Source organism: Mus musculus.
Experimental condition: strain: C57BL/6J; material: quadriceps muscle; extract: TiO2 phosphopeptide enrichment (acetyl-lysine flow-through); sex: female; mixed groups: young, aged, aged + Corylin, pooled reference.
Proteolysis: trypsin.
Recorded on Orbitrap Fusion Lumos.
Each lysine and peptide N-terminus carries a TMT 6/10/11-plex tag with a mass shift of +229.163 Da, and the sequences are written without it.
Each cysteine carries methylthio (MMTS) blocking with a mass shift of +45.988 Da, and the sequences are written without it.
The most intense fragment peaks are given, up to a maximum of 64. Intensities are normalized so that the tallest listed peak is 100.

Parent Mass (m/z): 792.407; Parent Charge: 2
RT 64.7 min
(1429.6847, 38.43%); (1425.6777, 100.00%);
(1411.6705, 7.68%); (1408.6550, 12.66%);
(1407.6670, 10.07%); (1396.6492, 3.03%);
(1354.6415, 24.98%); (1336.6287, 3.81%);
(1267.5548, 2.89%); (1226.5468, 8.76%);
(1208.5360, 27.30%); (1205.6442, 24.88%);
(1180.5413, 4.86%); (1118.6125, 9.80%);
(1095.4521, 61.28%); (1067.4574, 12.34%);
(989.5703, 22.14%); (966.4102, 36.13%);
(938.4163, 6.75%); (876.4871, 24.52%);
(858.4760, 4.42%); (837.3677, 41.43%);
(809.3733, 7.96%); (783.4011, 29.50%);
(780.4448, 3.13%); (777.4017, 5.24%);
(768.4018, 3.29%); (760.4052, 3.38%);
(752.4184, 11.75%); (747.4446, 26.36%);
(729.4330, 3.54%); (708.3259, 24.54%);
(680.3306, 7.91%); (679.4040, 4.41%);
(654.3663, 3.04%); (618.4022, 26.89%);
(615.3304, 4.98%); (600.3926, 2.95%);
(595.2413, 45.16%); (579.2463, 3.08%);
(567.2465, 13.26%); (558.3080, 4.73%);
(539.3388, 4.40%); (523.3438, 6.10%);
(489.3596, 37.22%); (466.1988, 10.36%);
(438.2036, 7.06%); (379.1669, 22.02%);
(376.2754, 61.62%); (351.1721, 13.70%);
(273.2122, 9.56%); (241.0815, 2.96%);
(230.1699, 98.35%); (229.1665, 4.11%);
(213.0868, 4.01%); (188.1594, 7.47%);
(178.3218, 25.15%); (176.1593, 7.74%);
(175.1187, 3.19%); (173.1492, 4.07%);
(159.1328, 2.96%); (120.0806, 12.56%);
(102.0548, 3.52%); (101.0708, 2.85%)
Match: CSELEEELK
How sure: 99%
Could also be: none in contention
Calculated mass: 1582.7988 Da; Share of listed intensity explained: 67%; Backbone bonds with an ion: 8 of 8; Protein's organism: Mus musculus; Order not fixed by the main ion series: none
Identified fragments:
m/z 102.0548: imm E
m/z 230.1699: tag ion
m/z 351.1721: a1
m/z 376.2754: y1
m/z 379.1669: b1
m/z 438.2036: a2
m/z 466.1988: b2
m/z 489.3596: y2
m/z 567.2465: a3
m/z 595.2413: b3
m/z 600.3926: y3-H2O
m/z 618.4022: y3
m/z 680.3306: a4
m/z 708.3259: b4
m/z 729.4330: y4-H2O
m/z 747.4446: y4
m/z 783.4011: p-H2O^2
m/z 809.3733: a5
m/z 837.3677: b5
m/z 858.4760: y5-H2O
m/z 876.4871: y5
m/z 938.4163: a6
m/z 966.4102: b6
m/z 989.5703: y6
m/z 1067.4574: a7
m/z 1095.4521: b7
m/z 1118.6125: y7
m/z 1180.5413: a8
m/z 1205.6442: y8
m/z 1208.5360: b8